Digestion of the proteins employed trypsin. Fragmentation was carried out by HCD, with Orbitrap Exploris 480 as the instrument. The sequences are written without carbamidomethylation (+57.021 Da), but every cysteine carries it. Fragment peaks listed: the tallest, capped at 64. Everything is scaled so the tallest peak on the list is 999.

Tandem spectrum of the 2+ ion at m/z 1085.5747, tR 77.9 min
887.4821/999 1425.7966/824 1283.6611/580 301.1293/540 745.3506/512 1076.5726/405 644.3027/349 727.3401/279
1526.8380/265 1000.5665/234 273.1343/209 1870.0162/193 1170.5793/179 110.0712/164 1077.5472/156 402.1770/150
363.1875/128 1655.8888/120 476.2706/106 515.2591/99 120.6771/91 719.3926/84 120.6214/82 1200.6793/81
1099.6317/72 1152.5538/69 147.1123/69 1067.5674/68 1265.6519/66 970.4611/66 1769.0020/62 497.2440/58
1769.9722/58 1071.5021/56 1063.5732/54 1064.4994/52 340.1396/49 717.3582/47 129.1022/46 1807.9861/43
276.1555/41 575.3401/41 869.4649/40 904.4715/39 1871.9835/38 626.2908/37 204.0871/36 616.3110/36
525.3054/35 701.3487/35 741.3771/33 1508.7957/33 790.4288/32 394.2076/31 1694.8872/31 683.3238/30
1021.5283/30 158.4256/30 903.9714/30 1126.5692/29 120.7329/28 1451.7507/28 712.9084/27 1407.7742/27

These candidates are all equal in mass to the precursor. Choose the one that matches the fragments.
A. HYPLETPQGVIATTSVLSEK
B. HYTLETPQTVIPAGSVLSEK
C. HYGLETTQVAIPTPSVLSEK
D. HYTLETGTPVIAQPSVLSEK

Option: B; peptide: HYTLETPQTVIPAGSVLSEK.

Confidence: secure, 99%
Interpreted peaks: 110.0712: imm. H, 129.1022: y1-H2O, 147.1123: y1, 273.1343: a2, 276.1555: y2, 301.1293: b2, 363.1875: y3, 402.1770: b3, 476.2706: y4, 515.2591: b4, 525.3054: int(PAGSVL), 575.3401: y5, 616.3110: a5, 626.2908: b5-H2O, 644.3027: b5, 717.3582: a6, 719.3926: y7, 727.3401: b6-H2O, 745.3506: b6, 790.4288: y8, 869.4649: y9-H2O, 887.4821: y9, 970.4611: b8, 1000.5665: y10, 1071.5021: b9, 1076.5726: precursor-H2O++, 1099.6317: y11, 1170.5793: b10, 1200.6793: y12, 1265.6519: b11-H2O, 1283.6611: b11, 1407.7742: y14-H2O, 1425.7966: y14, 1451.7507: b13, 1526.8380: y15, 1655.8888: y16, 1694.8872: b16, 1870.0162: y18